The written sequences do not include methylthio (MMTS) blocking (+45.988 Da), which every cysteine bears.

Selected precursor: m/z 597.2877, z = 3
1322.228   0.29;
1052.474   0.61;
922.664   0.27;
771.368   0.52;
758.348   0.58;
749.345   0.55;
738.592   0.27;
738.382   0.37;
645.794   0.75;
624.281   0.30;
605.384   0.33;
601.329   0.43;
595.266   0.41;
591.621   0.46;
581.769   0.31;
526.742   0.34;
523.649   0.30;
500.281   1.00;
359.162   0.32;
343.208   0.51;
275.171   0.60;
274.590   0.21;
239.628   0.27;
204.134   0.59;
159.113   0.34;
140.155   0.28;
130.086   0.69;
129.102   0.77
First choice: SVRPESN(+0.98)GSHHTPQAGK
Confidence: probable
Alternatives: none close
Mods: deamidation on N7 | Calculated monoisotopic mass: 1788.8503 Da | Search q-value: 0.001 | Order taken from the database: S1-R3, P4-N7, G8-H10, P13-Q14, G16-K17
Matched peaks:
- y1-H2O, 129.102
- y1-NH3, 130.086
- a2, 159.113
- y2, 204.134
- y3, 275.171
- b3, 343.208
- y5, 500.281
- b10²⁺, 526.742
- b11²⁺, 595.266
- y6, 601.329
- b12²⁺, 645.794
- y7, 738.382
- b14-H2O²⁺, 749.345
- b14²⁺, 758.348
- b7, 771.368
- b10, 1052.474

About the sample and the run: Sample source (organism): Marchantia polymorpha. Protease used: trypsin. Which instrument and fragmentation? Orbitrap Exploris 480 and HCD.